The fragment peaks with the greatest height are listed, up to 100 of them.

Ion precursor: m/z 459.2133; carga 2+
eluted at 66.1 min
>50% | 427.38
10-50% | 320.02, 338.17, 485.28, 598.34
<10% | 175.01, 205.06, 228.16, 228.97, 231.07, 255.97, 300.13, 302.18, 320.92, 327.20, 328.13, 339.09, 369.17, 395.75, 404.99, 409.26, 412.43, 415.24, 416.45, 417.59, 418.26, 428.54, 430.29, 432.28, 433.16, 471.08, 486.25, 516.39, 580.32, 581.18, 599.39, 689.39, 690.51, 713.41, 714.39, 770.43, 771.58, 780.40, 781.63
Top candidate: M[Oxidation]GDLFYR
Confidence: firm
Modifications: oxidation on M1 | Precursor mass error: +0.8 ppm | Intensity explained: 40% | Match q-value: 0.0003 | Neutral mass: 916.412 Da
Peak assignments: 485.28 [y3] | 598.34 [y4] | 338.17 [y2] | 320.02 [b3] | 713.41 [y5] | 486.25 [y3 isotope] | 770.43 [y6] | 599.39 [y4 isotope] | 433.16 [b4] | 205.06 [b2] | 175.01 [y1] | 714.39 [y5 isotope] | 771.58 [y6 isotope]

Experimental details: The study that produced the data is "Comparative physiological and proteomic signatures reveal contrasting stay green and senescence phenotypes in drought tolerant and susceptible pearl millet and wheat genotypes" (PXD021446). The study covers Triticum aestivum and [Pennisetum] glaucum subsp. monodii. The sample: extract: total protein, SDS-PAGE pre-fractionated, in-gel tryptic digest. Cleavage enzyme: trypsin. Recorded with CID fragmentation (instrument: LTQ Orbitrap Elite). Expect fragment mass errors of up to 0.5 m/z.